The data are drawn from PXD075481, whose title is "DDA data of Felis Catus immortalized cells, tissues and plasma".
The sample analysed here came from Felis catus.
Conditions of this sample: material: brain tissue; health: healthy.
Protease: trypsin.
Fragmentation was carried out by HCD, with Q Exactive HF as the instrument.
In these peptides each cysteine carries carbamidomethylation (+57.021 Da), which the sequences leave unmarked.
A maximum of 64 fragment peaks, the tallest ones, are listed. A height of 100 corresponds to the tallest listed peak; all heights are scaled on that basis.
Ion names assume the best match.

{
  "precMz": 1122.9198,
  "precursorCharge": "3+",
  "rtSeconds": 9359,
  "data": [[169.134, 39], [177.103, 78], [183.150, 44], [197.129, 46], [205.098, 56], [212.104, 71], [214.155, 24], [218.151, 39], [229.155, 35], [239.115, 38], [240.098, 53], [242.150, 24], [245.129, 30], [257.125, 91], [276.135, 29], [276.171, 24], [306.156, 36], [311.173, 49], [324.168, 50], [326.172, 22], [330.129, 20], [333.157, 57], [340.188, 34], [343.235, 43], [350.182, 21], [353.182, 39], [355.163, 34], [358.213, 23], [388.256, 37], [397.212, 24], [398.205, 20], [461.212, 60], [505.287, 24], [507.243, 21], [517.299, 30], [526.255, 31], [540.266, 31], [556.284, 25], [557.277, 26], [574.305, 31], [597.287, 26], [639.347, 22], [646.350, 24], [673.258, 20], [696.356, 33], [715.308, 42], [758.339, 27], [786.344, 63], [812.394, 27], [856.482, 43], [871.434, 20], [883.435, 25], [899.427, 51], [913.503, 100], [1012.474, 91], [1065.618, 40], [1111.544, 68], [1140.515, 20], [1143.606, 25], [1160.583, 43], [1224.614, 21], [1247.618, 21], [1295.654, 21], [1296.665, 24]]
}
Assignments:
mz,ion
343.24,y3
1160.58,y10
1247.62,y11
1065.62,b9
229.16,y2-NH3
1143.61,b21-H2O²⁺
Candidate sequences:
1) SVFKPFIFVPNVSQLLDTSSPTFDLEDPVK [60%]
2) other [40%]